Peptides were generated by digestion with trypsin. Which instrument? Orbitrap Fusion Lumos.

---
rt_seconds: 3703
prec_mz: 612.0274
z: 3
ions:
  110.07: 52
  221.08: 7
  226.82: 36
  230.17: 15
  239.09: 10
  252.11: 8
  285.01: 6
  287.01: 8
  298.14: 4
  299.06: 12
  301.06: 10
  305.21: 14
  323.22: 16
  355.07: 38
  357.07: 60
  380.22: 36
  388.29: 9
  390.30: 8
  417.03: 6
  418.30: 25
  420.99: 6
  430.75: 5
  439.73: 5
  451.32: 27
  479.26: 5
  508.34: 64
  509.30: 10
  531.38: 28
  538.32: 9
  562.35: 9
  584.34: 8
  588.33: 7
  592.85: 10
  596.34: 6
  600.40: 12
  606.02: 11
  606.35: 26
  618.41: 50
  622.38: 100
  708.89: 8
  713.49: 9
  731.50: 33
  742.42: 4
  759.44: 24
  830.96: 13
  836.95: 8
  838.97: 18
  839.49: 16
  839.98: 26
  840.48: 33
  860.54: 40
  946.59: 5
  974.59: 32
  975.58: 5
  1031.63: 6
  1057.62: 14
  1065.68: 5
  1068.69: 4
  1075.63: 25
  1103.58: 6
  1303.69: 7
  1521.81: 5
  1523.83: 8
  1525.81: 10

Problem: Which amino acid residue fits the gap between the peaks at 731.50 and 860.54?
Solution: Delta = 129.04; match: glutamate (E) (residue mass 129.04).

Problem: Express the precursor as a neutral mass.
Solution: The expression (m/z − 1.00728) × 3 evaluates to 1833.060 Da.

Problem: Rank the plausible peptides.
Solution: [+304.2071]-LLSLENTHNGK[+304.2071]
Chance of being right: 99%

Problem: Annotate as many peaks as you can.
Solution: 110.07 (immonium H), 252.11 (int(HN)), 305.21 (tag ion), 380.22 (y4++), 390.30 (a1), 418.30 (b1), 430.75 (y5++), 451.32 (y1), 479.26 (y6-NH3++), 508.34 (y2), 531.38 (b2), 600.40 (b3-H2O), 606.02 (prec-H2O+++), 606.35 (prec-NH3+++), 618.41 (b3), 622.38 (y3), 708.89 (y10++), 713.49 (b4-H2O), 731.50 (b4), 742.42 (y4-NH3), 759.44 (y4), 860.54 (b5), 946.59 (a6), 974.59 (b6), 1057.62 (b7-H2O), 1075.63 (b7), 1103.58 (y7), 1303.69 (y9)

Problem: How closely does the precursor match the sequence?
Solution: The calculated m/z comes out at 612.0275, for an error of -0.1 ppm.

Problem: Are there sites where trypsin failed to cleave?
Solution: No missed cleavages.

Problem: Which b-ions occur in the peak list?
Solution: b1, b2, b3, b4, b5, b6 and b7.

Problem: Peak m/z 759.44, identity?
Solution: The signal at m/z 759.44 corresponds to y4, namely the last 4 residues (HNGK), charge 1+.